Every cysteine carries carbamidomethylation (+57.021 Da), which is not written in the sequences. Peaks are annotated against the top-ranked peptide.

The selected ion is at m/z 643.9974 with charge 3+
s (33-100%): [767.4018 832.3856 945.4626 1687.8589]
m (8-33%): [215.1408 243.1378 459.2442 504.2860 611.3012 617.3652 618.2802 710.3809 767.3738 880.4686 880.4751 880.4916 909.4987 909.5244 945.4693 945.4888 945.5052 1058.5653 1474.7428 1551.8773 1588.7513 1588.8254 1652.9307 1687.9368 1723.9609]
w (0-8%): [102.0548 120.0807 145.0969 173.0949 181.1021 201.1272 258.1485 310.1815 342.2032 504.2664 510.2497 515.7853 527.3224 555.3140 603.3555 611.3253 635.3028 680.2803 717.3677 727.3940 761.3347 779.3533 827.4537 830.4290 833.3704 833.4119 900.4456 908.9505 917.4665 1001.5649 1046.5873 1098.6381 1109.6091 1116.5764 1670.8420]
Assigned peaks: E immonium (102.0548) | F immonium (120.0807) | a2+ (215.1408) | b2+ (243.1378) | b3+ (342.2032) | y15-NH3++ (900.4456) | y15++ (908.9505) | y7+ (909.4987) | y8+ (1046.5873) | y12+ (1474.7428) | y13+ (1588.7513) | y14-NH3+ (1670.8420) | y14+ (1687.8589)
Sequence: LEVNGENQHPLYEFLK (prob. 90%)
Modifications: none
Formula: C88H132N22O27
Calculated monoisotopic mass: 1928.9632 Da
Mass error: +3.7 ppm
Explained intensity: 21%
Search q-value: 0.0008
Organism: Strongyloides stercoralis
Measured neutral mass: 1928.970 Da
Residues whose order the peaks leave open: G5-Q8, P10-K16

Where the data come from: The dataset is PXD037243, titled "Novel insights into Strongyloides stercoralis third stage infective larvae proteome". Organism of origin: Strongyloides stercoralis. The study characterises the proteome of Strongyloides stercoralis infective third-stage larvae (iL3) cultured from the stool of an infected person. Identified proteins were annotated by GO and InterPro terms and screened for low homology and predicted B-cell epitopes to propose serodiagnostic candidates. There is no comparison between conditions. Sample conditions: material: infective third-stage larvae (iL3); time: 3 days agar plate culture; extract: RapiGest SF in TEAB lysate, tryptic digest. Enzyme used for proteolysis: trypsin. MS/MS acquired on TripleTOF 5600.